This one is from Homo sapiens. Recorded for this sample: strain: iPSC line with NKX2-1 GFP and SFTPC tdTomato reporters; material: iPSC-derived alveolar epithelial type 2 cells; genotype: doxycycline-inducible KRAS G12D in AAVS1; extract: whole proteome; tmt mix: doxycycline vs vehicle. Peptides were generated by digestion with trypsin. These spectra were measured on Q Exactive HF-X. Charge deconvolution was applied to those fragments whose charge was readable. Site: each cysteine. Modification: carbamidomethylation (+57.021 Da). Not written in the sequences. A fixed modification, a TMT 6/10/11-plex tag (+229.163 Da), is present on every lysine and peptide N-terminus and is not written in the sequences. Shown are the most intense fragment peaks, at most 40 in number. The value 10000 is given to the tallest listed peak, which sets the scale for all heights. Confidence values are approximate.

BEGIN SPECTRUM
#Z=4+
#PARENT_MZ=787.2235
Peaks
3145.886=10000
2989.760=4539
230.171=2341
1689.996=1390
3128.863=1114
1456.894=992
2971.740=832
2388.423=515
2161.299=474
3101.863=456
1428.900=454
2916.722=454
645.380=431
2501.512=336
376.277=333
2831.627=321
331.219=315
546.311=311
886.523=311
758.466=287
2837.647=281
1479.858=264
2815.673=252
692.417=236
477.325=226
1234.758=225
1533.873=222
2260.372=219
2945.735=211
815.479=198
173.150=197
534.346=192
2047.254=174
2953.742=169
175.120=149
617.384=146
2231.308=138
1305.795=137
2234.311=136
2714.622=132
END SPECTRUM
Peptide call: TTNVLGAVNKPLSSAGKQSQTK
Reliability: 0.99
Mods: only the fixed ones; Chemical formula: C126[13C]16H245N33[15N]4O41; Backbone bonds with an ion: 16 of 21; Species: Homo sapiens; Measured neutral mass: 3144.865 Da
Assigned peaks:
mz,ion
3145.886,parent
230.171,cleaved tag
1689.996,y12
1456.894,b10
2388.423,y17
2161.299,y14
1428.900,a10
645.380,b4
2501.512,y18
376.277,y1
331.219,b1
546.311,b3
886.523,b7
758.466,b5
1479.858,y10
2815.673,y21
692.417,y4
477.325,y2
1234.758,y7
2260.372,y15
815.479,b6
2047.254,y13
617.384,a4
1305.795,y8
2714.622,y20